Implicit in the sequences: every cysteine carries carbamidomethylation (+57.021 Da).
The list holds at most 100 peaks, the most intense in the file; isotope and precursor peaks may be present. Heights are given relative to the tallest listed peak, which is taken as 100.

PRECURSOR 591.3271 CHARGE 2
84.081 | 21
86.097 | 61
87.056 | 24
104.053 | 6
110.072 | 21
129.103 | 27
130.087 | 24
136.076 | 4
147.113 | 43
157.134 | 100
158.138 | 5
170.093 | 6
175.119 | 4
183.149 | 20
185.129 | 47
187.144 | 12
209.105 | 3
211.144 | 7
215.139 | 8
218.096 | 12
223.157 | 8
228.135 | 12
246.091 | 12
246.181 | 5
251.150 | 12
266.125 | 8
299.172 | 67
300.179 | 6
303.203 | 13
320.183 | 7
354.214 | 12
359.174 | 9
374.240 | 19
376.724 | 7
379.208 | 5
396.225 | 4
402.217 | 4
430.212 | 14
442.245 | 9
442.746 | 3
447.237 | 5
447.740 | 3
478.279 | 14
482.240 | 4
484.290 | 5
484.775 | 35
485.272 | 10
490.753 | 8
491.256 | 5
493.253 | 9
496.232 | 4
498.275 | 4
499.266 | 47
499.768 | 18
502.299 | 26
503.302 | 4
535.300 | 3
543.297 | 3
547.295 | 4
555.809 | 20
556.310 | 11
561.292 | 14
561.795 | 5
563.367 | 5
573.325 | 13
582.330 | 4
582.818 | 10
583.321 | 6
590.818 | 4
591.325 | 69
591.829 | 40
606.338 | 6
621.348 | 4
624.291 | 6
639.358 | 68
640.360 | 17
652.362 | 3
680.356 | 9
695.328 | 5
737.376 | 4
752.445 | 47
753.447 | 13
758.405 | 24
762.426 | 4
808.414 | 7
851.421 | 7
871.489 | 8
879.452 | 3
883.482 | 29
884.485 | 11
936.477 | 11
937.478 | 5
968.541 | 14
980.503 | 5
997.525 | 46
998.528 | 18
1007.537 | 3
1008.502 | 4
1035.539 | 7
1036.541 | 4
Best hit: ALNMLHQAGVK
How sure: 0.99
Molecular formula: C51H88N16O14S | Calculated mass: 1180.6387 Da | Error: +0.8 ppm | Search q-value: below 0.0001 | Protein match: Tol-Pal system protein TolR (tolR, A0A6L9JFK4) | Protein positions: 122-132 | Taxon: Photorhabdus laumondii | Measured neutral mass: 1180.640 Da | Residues the ladder does not order: none
Labelled peaks: 84.081 (K-NH3 immonium), 86.097 (L/I immonium), 87.056 (N immonium), 104.053 (M immonium), 110.072 (H immonium), 129.103 (y(1)-H2O), 130.087 (y(1)-NH3), 147.113 (y(1)), 157.134 (a(2)), 158.138 (a(2) 13C), 185.129 (b(2)), 218.096 (int NM-CO), 223.157 (int LH-CO), 228.135 (int LN), 246.091 (int NM), 246.181 (y(2)), 251.150 (int LH), 266.125 (int HQ), 299.172 (b(3)), 300.179 (b(3) 13C), 303.203 (y(3)), 320.183 (y(6) 2+), 359.174 (int LNM), 374.240 (y(4)), 376.724 (y(7) 2+), 379.208 (int LHQ), 402.217 (a(4)), 430.212 (b(4)), 442.245 (y(8) 2+), 442.746 (y(8) 2+ 13C), 490.753 (y(9)-NH3 2+), 491.256 (y(9)-NH3 2+ 13C), 496.232 (int NMLH), 499.266 (y(9) 2+), 499.768 (y(9) 2+ 13C), 502.299 (y(5)), 503.302 (y(5) 13C), 543.297 (b(5)), 547.295 (y(10)-NH3 2+), 555.809 (y(10) 2+), 556.310 (y(10) 2+ 13C), 582.818 (p-NH3 2+), 583.321 (p-NH3 2+ 13C), 591.325 (p 2+), 591.829 (p 2+ 13C), 639.358 (y(6)), 640.360 (y(6) 13C), 652.362 (a(6)), 680.356 (b(6)), 752.445 (y(7)), 753.447 (y(7) 13C), 808.414 (b(7)), 879.452 (b(8)), 883.482 (y(8)), 884.485 (y(8) 13C), 936.477 (b(9)), 937.478 (b(9) 13C), 980.503 (y(9)-NH3), 997.525 (y(9)), 998.528 (y(9) 13C), 1007.537 (a(10)), 1035.539 (b(10)), 1036.541 (b(10) 13C)
Apparently also in the isolation window: ITPIGQPVTEK/2 at m/z 591.84, with 215.139 (b(2)), 573.325 (y(5)), 758.405 (y(7)), 871.489 (y(8)), 968.541 (y(9))

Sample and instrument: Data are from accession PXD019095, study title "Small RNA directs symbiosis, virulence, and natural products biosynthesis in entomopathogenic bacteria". The sample was taken from Photorhabdus laumondii. Enzyme used for proteolysis: trypsin. The instrument in this experiment was Q Exactive.